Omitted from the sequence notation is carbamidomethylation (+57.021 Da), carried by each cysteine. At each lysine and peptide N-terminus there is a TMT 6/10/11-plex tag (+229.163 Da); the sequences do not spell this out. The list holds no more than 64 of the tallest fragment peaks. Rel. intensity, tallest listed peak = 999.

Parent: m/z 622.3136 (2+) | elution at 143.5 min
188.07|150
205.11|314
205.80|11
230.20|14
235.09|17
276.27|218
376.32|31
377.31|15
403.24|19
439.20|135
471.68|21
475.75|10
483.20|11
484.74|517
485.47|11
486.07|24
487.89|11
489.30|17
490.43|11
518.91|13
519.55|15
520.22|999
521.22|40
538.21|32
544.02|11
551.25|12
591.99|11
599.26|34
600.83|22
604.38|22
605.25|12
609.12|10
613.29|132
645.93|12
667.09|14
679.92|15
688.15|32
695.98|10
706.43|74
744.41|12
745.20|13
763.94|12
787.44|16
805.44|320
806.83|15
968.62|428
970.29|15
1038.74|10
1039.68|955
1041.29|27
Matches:
1. FEAEVYAW (near certain, 99%)
PTMs: only the fixed ones
Elemental formula: C58[13C]4H83N10[15N]O16
Cleavages seen: 4 of 7
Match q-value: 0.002
From protein: Uncharacterized protein (PAPYR_5406, A0ABQ8UI14)
Location: 243-250
Protein's organism: Paratrimastix pyriformis
Specificity: one end was not made by the enzyme
Residues whose order the peaks leave open: F1-E4
Fragment annotation:
| m/z | ion |
|---|---|
| 205.11 | y1 +W |
| 276.27 | y2 +A |
| 439.20 | y3 +Y |
| 538.21 | y4 +V |
| 706.43 | b4 |
| 805.44 | b5 +V |
| 968.62 | b6 +Y |
| 1039.68 | b7 +A |
| 188.07 | y1-NH3 |
| 613.29 | precursor-H2O++ |

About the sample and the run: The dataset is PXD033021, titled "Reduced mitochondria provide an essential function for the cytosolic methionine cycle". The sample originates from Paratrimastix pyriformis. Sample details: material: cells; tmt channels: differential centrifugation subcellular fractions (LOPIT). Proteins were proteolysed with trypsin. Measured on Orbitrap Fusion (CID). The fragment scans are low resolution (about ±0.5 m/z).